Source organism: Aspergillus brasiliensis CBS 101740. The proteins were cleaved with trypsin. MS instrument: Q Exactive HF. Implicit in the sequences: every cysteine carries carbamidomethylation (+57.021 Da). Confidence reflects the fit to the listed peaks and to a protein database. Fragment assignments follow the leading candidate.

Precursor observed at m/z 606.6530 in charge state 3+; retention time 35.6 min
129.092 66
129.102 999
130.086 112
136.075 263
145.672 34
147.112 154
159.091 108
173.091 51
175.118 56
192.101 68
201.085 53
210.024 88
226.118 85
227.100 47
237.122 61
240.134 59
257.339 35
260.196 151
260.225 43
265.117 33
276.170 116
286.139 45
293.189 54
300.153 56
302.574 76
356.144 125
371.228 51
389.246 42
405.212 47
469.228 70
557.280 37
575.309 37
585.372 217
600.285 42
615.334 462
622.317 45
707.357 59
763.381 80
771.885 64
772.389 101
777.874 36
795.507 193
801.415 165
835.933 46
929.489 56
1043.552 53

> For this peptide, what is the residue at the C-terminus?
K (lysine).

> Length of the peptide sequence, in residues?
15 residues.

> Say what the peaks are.
  147.112 y1 +K
  260.196 y2 +L
  389.246 y3 +E
  615.334 y5 +PE
  801.415 y6 +W
  1043.552 y8 +NK
  622.317 y10^2+ +EA
  771.885 y13^2+ +EAV
  835.933 y14^2+ +K
  276.170 b2 +FK
  405.212 b3 +E
  575.309 b5 +AV
  129.102 y1-18
  130.086 y1-17
  371.228 y3-18
  763.381 y13-17^2+
  300.153 int EAV
  356.144 int PEE
  469.228 int PEEL
  159.091 imm W
  772.389 y13^2+ isotope

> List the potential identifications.
1. FKEAVEANKWPEELK: near certain, 99%